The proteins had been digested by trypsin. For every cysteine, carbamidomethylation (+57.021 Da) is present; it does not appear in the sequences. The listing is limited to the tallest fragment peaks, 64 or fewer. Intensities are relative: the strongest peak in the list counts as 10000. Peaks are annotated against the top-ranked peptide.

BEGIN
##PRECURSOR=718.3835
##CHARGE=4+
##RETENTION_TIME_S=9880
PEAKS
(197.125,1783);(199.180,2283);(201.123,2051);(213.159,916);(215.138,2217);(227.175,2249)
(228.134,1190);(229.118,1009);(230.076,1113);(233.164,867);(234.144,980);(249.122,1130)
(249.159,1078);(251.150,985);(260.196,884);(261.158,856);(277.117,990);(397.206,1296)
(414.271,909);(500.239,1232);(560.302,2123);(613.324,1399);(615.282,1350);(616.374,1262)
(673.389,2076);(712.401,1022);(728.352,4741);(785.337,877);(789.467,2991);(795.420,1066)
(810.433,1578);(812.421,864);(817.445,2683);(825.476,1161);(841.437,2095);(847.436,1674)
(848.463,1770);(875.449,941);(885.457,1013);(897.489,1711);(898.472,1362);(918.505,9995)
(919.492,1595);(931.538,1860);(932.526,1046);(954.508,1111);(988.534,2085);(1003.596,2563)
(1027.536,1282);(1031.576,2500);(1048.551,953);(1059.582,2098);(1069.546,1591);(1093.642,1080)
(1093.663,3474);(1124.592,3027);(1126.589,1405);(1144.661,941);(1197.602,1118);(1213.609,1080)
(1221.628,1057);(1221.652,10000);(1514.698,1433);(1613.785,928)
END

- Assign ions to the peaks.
  260.196 y2 | 560.302 y5 | 673.389 y6 | 810.433 y7 | 897.489 y8 | 1126.589 y10 | 1213.609 y11 | 1514.698 y14 | 1613.785 y15 | 789.467 b7 | 918.505 b8 | 1031.576 b9 | 1144.661 b10 | 397.206 y7-NH3++ | 1003.596 a9

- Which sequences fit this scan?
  {"TPVQLLHEIILVDDASTQSHLGDQLK": "near certain"}

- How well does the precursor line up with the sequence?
  The expected m/z is 718.3869, making the error -4.7 ppm.

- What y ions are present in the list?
  y2, y5, y6, y7, y8, y10, y11, y14 and y15.

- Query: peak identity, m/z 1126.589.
  The m/z 1126.589 peak is y10, meaning the last 10 residues (TQSHLGDQLK), charge 1+.

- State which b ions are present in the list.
  b7, b8, b9 and b10.